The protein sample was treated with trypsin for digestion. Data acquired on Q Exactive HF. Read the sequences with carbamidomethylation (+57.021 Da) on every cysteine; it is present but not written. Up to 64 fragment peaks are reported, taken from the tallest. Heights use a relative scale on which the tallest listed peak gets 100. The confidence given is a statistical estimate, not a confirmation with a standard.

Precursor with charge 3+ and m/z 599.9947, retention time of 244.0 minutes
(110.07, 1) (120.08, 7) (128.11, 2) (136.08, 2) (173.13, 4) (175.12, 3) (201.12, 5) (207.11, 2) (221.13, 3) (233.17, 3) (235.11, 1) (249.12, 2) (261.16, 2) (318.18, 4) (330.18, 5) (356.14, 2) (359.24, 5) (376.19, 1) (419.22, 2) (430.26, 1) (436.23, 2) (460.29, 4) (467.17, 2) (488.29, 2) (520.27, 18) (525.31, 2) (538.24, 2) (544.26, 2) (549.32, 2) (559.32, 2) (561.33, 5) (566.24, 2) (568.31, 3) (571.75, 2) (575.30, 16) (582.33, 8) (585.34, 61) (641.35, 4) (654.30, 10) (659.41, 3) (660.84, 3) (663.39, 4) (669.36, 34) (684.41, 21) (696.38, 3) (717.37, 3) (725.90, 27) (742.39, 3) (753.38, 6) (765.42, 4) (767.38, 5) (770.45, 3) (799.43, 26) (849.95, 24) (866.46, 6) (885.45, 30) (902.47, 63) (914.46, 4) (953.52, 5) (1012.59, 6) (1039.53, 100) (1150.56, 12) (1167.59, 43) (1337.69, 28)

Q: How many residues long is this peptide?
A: The peptide is 15 residues long.

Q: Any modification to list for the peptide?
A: Yes, record dioxidation on W9.

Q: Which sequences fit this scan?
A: {"VTFLGLQHW[+31.9898]VPELAR": "probable"}

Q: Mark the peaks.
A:
mz,ion
110.07,immonium H
120.08,immonium F
173.13,a2
175.12,y1
201.12,b2
221.13,int. TF-CO
233.17,int. FL-CO
249.12,int. TF
261.16,int. FL
318.18,int. FLG
330.18,b3-H2O
356.14,int. HW[+31.9898]
359.24,y3
488.29,y4
520.27,y8^2+
568.31,y5-NH3
575.30,y9-H2O^2+
585.34,y5
660.84,y11-NH3^2+
669.36,y11^2+
684.41,y6
725.90,y12^2+
799.43,y13^2+
849.95,y14^2+
885.45,y7-NH3
902.47,y7
1039.53,y8
1167.59,y9
1337.69,y11

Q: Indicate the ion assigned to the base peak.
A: That peak, m/z 1039.53, is y8: the last 8 residues (HWVPELAR), charge 1+.

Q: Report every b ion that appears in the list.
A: b2.